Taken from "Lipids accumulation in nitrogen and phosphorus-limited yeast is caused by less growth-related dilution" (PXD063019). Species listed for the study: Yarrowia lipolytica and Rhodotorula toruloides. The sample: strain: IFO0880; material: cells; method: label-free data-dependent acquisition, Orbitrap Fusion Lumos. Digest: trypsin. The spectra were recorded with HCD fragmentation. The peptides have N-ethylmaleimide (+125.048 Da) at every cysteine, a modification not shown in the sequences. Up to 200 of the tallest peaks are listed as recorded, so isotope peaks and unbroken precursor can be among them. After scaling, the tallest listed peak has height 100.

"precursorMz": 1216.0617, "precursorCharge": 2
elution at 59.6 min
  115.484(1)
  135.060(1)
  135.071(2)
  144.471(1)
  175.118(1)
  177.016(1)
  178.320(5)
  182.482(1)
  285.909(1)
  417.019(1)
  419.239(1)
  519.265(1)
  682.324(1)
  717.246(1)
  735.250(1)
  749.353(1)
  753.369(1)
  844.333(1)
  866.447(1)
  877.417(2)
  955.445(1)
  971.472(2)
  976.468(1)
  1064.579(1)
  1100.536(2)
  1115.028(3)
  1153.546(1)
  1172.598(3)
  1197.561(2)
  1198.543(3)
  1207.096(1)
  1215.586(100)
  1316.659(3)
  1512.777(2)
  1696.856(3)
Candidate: DSPM(ox)GSGSPSPVGSPVVGADGSAPFR
How sure: fairly high, 90%
PTMs: oxidation on M4 | Calculated monoisotopic mass: 2430.1122 Da | Mass error: -1.4 ppm | Cleavages seen: 10 of 25 | Neutral mass: 2430.109 Da | Stretches of unproven order: D1-S2, P3-S8, P9-S10, P11-V12, G13-S14, P15-V16, G18-A19, D20-A23, P24-F25
Peaks accounted for: 175.118 y1, 419.239 y3, 717.246 b8-18, 735.250 b8, 749.353 y7, 877.417 y9, 976.468 y10, 1115.028 y24^2+, 1172.598 y12, 1316.659 y14, 1512.777 y16, 1696.856 y18